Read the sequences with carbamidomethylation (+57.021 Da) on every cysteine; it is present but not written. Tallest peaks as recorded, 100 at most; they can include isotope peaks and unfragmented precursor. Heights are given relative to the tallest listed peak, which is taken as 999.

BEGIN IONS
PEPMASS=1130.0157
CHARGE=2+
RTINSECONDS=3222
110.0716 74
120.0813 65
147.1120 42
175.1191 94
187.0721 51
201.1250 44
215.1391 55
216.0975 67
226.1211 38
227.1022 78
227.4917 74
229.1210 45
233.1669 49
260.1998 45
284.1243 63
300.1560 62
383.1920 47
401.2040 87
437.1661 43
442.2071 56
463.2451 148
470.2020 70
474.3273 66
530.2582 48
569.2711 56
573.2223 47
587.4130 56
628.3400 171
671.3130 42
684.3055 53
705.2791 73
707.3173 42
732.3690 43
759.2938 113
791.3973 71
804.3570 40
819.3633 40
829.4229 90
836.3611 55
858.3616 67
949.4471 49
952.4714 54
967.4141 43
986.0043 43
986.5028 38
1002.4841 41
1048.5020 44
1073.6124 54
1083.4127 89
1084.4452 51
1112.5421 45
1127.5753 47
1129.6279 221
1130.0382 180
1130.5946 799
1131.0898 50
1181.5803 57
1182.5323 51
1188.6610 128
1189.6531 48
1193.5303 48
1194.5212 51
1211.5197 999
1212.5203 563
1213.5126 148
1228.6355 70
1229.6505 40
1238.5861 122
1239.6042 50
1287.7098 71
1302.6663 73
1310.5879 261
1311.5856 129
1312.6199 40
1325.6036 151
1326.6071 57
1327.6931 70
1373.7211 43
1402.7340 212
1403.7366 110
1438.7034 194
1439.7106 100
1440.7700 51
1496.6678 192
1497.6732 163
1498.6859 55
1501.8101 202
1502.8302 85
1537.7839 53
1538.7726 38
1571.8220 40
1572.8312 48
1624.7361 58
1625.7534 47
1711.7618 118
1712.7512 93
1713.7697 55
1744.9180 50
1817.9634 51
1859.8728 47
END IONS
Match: GEITFSQWVPFMEEDCRK, 99%
Mods: only the fixed ones; Chemical formula: C100H147N25O31S2; Theoretical neutral mass: 2258.0136 Da; Share of listed intensity explained: 36%; Backbone bonds with an ion: 13 of 17; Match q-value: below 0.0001; Order not shown by the fragments: G1-E2, P10-F11, E14-D15, C16-R17
What each peak is:
120.0813	Imm-F
147.1120	y1
187.0721	b2
300.1560	b3
383.1920	b4-H2O
401.2040	b4
463.2451	y3
530.2582	b5-H2O
707.3173	y5
804.3570	y12-NH3²⁺
836.3611	y6
949.4471	b8
967.4141	y7
1048.5020	b9
1211.5197	y9
1212.5203	y9+i
1310.5879	y10
1311.5856	y10+i
1496.6678	y11
1497.6732	y11+i
1498.6859	y11+2i
1624.7361	y12
1625.7534	y12+i
1711.7618	y13
1712.7512	y13+i
Looks chimeric with: SSDPEGWVDVDENSGVITILK/2 at m/z 1130.54, with y2 260.1998, y4 474.3273, y5 587.4130, b7 759.2938, b8 858.3616, y14 1501.8101, y16 1744.9180

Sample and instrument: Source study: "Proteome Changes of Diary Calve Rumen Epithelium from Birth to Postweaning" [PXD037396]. The biological material was derived from Bos taurus. Sample details: strain: Holstein; material: rumen epithelium. The protease used was trypsin. Instrument used: Q Exactive HF. Fragmentation used: HCD.